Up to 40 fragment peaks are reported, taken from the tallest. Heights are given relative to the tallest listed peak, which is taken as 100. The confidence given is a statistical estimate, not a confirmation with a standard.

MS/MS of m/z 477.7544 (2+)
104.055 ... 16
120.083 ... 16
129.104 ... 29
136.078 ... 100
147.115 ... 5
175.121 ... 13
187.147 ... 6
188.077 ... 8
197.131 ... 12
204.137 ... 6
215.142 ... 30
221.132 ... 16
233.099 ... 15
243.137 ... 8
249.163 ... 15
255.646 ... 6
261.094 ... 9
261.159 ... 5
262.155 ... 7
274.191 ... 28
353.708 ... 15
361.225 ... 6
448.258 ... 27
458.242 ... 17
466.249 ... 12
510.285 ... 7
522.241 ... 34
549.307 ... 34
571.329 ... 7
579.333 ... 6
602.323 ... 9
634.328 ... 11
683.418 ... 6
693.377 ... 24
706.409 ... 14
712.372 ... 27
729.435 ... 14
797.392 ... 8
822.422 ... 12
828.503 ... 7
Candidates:
* ELYTSVSR (confidence 99%)
Modified residues: none | Chemical formula: C41H67N11O15 | Monoisotopic mass: 953.4818 Da | Explained intensity: 39% | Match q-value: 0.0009 | Neutral mass: 953.494 Da | Stretches of unproven order: E1-L2
What each peak is:
  136.078 imm Y
  549.307 y5
  215.142 a2
  712.372 y6
  448.258 y4
  175.121 y1
  243.137 b2
  262.155 y2
  361.225 y3

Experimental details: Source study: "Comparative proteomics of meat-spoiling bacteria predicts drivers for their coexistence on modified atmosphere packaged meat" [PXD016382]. Experimental condition: material: bacterial cells; medium: meat simulation medium; time: exponential growth phase. Protein cleavage by trypsin. Setup: Q Exactive HF-X, HCD.